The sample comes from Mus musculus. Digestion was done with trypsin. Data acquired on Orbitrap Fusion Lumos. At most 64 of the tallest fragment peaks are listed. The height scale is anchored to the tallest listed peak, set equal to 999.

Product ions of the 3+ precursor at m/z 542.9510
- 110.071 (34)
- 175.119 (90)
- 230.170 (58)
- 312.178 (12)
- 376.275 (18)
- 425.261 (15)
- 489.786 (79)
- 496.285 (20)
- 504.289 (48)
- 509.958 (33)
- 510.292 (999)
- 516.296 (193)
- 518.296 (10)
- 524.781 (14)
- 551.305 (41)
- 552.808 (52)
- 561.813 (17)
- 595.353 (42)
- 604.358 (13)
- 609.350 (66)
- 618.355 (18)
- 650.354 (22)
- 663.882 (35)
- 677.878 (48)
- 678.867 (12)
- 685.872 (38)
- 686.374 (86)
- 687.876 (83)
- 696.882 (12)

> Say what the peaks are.
175.119 (y(1)), 312.178 (y(2)), 425.261 (y(3)), 489.786 (b(4)^2), 518.296 (b(5)^2), 551.305 (y(5)-H3PO4), 552.808 (b(6)-H3PO4^2), 609.350 (b(7)-H3PO4^2), 677.878 (b(8)-H3PO4^2), 510.292 (prec-H3PO4^3), 110.071 (H immonium), 230.170 (intact tag)

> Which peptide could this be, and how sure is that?
(+229.16)-FEK(+229.16)DGS(+79.97)IHR - very high, 99%

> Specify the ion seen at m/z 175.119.
The peak at m/z 175.119 is y(1): the last residue (R), charge 1+.

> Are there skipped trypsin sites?
Number missed: 1, directly after K3.

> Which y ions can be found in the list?
y1, y2 and y3.

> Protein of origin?
Titin (Ttn, A2ASS6), residues 14659 to 14667.